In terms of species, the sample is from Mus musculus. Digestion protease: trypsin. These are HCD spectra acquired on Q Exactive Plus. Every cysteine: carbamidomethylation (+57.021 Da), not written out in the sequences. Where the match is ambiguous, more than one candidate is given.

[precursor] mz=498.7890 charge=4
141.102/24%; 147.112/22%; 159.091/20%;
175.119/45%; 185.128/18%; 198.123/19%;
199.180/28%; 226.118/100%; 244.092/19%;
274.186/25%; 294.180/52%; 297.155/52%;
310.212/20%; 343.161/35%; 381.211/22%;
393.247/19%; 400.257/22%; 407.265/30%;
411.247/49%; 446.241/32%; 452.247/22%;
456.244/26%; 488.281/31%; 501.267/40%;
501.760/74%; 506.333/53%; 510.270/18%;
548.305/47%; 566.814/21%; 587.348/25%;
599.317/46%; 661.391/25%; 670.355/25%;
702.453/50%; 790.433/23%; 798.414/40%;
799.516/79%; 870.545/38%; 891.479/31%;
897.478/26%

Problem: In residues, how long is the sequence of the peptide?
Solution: Residues: 19.

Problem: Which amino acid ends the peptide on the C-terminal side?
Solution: Lysine, symbol K.

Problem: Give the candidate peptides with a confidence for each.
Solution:
1. APPSVFAQVPQAPPVLVFK, probability 0.99

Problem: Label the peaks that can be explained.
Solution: 141.102 = a2, 147.112 = y1, 294.180 = y2, 297.155 = int PQA, 310.212 = int PVL, 381.211 = int PPSV, 393.247 = y3, 400.257 = y7^2, 407.265 = int PPVL, 446.241 = int VFAQ, 452.247 = b5, 506.333 = y4, 599.317 = b6, 670.355 = b7, 702.453 = y6, 798.414 = b8, 799.516 = y7, 870.545 = y8, 897.478 = b9
Another precursor seems to contribute: QDVIYELIQTELHHVR/4 at m/z 499.02, with 175.119 = y1, 244.092 = b2, 274.186 = y2, 343.161 = b3, 411.247 = y3, 456.244 = b4, 548.305 = y4, 661.391 = y5, 790.433 = y6, 891.479 = y7